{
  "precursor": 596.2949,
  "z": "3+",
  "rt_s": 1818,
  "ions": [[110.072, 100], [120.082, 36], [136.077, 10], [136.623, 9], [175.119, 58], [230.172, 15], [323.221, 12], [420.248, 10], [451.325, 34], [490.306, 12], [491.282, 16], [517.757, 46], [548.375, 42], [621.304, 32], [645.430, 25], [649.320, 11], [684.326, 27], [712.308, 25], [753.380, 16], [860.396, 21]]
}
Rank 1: (tmtpro)-DAFDAGERPSFDR
Certainty: good, 90%
Mods: a TMTpro tag on the N-terminus; Chemical formula: C71[13C]7H116N20[15N]2O26; Error: +1.2 ppm; Matched intensity: 43%; Backbone bonds with an ion: 5 of 12; Species: Mus musculus; Order not fixed by the main ion series: F3-D4, A5-R8, P9-D12
Peak annotations: y1+ at 175.12 | y5+ at 621.30 | y9++ at 517.76 | y12++ at 684.33 | b1+ at 420.25 | b2+ at 491.28 | b4+ at 753.38 | immonium F at 120.08

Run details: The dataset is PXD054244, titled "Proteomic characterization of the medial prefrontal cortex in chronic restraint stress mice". Biological source: Mus musculus. Sample conditions: material: medial prefrontal cortex. Proteolysis: trypsin. Spectra were acquired on Orbitrap Fusion Lumos.